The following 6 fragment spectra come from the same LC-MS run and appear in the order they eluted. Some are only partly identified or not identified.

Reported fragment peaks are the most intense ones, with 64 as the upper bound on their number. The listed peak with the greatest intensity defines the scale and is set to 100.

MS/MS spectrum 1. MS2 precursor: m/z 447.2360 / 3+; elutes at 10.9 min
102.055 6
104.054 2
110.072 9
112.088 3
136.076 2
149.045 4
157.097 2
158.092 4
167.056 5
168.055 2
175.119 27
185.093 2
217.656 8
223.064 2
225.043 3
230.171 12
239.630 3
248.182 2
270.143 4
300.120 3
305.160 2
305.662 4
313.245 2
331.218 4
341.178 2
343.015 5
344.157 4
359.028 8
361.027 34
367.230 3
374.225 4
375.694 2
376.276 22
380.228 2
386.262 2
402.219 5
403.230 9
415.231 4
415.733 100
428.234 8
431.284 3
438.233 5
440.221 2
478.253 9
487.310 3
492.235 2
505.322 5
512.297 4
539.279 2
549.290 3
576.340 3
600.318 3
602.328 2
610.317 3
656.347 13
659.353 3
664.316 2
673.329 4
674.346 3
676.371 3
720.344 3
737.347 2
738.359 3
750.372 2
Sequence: (+229.16)-TM(+15.99)ADGNEK(+229.16)
Match confidence: 0.90
Close rivals: n/a
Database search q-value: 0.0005 | From protein: 14-3-3 protein eta (Ywhah, P68511) | Residues whose order the peaks leave open: G5-N6
Ions assigned:
* 102.055 = imm E
* 104.054 = imm M
* 230.171 = intact tag
* 331.218 = b1
* 376.276 = y1
* 478.253 = b2
* 487.310 = y2-H2O
* 505.322 = y2
* 549.290 = b3
* 600.318 = b4-CH4SO
* 659.353 = y4-NH3
* 664.316 = b4

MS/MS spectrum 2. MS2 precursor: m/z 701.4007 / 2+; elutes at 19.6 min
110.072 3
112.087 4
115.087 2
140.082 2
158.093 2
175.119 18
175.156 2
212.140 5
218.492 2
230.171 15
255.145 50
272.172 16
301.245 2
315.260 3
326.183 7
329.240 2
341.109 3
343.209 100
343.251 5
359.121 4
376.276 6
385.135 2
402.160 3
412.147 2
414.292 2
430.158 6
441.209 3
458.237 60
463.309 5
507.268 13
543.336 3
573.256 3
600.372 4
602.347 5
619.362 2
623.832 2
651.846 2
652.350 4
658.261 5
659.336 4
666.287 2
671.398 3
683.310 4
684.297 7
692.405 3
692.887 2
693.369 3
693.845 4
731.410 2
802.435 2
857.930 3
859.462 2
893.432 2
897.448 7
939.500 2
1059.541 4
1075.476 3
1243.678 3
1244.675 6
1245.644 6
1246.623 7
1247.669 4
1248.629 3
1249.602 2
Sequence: (+229.16)-IAEQMHSK(+229.16)
Match confidence: 0.90
Close rivals: n/a
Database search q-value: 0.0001 | From protein: ATP-dependent 6-phosphofructokinase, platelet type (Pfkp, P47860) | Residues whose order the peaks leave open: none
Ions assigned:
* 110.072 = imm H
* 230.171 = intact tag
* 315.260 = a1
* 343.251 = b1
* 376.276 = y1
* 414.292 = b2
* 463.309 = y2
* 543.336 = b3
* 600.372 = y3
* 671.398 = b4
* 692.405 = precursor-H2O++
* 692.887 = precursor-NH3++
* 731.410 = y4
* 802.435 = b5
* 859.462 = y5
* 939.500 = b6
* 1059.541 = y7

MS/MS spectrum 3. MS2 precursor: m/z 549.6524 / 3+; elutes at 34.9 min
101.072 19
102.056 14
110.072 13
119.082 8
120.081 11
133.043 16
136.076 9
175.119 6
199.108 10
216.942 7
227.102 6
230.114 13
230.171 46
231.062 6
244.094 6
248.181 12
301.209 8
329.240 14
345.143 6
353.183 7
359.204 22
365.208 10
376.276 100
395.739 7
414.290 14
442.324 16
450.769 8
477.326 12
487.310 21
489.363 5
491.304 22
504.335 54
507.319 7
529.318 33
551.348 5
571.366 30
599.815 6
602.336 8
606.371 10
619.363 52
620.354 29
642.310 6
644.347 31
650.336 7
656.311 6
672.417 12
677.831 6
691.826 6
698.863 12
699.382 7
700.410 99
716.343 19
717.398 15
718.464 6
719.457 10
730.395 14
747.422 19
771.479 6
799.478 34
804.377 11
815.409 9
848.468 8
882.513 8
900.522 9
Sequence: (+229.16)-VIEEVTQDQK(+229.16)
Match confidence: 0.99
Close rivals: n/a
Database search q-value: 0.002 | Residues whose order the peaks leave open: none
Ions assigned:
* 101.072 = imm Q
* 102.056 = imm E
* 230.114 = int TQ
* 230.171 = intact tag
* 244.094 = int QD
* 329.240 = b1
* 345.143 = int TQD
* 365.208 = y4-H2O++
* 376.276 = y1
* 442.324 = b2
* 487.310 = y2-NH3
* 504.335 = y2
* 571.366 = b3
* 602.336 = y3-NH3
* 619.363 = y3
* 672.417 = a4
* 700.410 = b4
* 730.395 = y4-NH3
* 747.422 = y4
* 771.479 = a5
* 799.478 = b5
* 848.468 = y5
* 882.513 = b6-H2O
* 900.522 = b6

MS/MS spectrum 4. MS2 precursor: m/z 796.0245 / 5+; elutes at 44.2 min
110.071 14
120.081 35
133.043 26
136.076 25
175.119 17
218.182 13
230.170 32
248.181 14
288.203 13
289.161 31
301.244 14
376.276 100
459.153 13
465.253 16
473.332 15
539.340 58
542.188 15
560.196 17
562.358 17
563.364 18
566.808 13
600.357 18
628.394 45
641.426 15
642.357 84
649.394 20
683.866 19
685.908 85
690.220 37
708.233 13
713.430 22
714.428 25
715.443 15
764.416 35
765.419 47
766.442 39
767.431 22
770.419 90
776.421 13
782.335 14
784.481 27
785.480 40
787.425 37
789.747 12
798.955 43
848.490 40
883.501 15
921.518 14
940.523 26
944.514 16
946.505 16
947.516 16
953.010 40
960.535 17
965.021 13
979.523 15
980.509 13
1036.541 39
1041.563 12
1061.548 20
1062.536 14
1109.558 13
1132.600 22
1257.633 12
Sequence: (+229.16)-GGVAAEALK(+229.16)DPEVC(+57.02)TDPSQLTTHAM(+15.99)GVNIYK(+229.16)
Match confidence: 0.60
Close rivals: none of these, probability 0.40
Ions assigned:
* 110.071 = imm H
* 133.043 = imm C(cam)
* 136.076 = imm Y
* 230.170 = intact tag
* 376.276 = y1
* 539.340 = y2
* 628.394 = b9++
* 685.908 = b10++
* 767.431 = b7-H2O
* 798.955 = b12++
* 848.490 = b13++
* 953.010 = y15++
* 1036.541 = b16++

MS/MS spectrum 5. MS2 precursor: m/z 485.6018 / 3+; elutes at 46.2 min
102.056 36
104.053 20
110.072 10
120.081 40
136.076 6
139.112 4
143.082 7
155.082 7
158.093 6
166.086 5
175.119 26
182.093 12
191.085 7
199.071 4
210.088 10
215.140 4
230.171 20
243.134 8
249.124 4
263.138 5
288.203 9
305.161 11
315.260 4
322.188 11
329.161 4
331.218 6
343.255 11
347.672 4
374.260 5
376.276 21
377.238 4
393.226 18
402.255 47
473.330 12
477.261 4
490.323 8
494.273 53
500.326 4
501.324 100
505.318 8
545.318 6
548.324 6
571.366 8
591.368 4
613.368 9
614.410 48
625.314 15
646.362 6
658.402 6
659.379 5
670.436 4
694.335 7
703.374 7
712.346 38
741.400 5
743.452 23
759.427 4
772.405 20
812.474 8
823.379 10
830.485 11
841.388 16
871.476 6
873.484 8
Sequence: (+229.16)-TAVLESMTAFR
Match confidence: 0.99
Close rivals: n/a
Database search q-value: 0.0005 | From protein: Delta-aminolevulinic acid dehydratase (Alad, P06214) | Residues whose order the peaks leave open: none
Ions assigned:
* 102.056 = imm E
* 104.053 = imm M
* 120.081 = imm F
* 158.093 = y1-NH3
* 175.119 = y1
* 215.140 = int LE-CO
* 230.171 = intact tag
* 243.134 = int LE
* 305.161 = y2-NH3
* 322.188 = y2
* 331.218 = b1
* 347.672 = y6-H2O++
* 374.260 = a2
* 393.226 = y3
* 402.255 = b2
* 473.330 = a3
* 494.273 = y4
* 501.324 = b3
* 614.410 = b4
* 625.314 = y5
* 694.335 = y6-H2O
* 712.346 = y6
* 743.452 = b5
* 812.474 = b6-H2O
* 823.379 = y7-H2O
* 830.485 = b6
* 841.388 = y7

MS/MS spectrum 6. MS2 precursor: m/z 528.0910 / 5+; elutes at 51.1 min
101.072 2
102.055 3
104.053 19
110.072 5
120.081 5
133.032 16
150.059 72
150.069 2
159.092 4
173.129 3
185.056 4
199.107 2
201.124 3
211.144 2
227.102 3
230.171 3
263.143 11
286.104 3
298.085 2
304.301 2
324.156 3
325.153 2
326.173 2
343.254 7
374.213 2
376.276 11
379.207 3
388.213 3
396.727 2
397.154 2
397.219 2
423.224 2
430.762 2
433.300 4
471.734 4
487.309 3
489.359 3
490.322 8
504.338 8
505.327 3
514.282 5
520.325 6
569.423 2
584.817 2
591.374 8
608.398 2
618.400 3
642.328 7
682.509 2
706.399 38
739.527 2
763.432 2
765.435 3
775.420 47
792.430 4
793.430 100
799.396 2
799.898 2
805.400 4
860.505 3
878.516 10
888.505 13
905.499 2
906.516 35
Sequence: (+229.16)-TMDIDHILDWQPPEVIQK(+229.16)
Match confidence: 0.90
Close rivals: n/a
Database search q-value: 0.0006 | Residues whose order the peaks leave open: T1-D5, W10-Q11, P12-I16
Ions assigned:
* 101.072 = imm Q
* 102.055 = imm E
* 104.053 = imm M
* 110.072 = imm H
* 159.092 = imm W
* 230.171 = intact tag
* 376.276 = y1
* 471.734 = b6++
* 487.309 = y2-NH3
* 504.338 = y2
* 520.325 = y7++
* 584.817 = b8++
* 642.328 = b9++
* 799.396 = b11++
* 799.898 = b11++ isotope
* 805.400 = b5

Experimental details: The sample was sourced from Rattus norvegicus. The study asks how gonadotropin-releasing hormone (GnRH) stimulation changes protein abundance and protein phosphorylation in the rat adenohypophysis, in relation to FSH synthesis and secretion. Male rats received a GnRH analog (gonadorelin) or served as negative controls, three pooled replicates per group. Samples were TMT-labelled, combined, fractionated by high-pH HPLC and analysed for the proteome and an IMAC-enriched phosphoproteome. Recorded for this sample: material: adenohypophysis; multiplexed conditions: negative control and GnRH (gonadorelin) treated. Digestion: trypsin. Note that the data were acquired on Q Exactive HF with HCD fragmentation.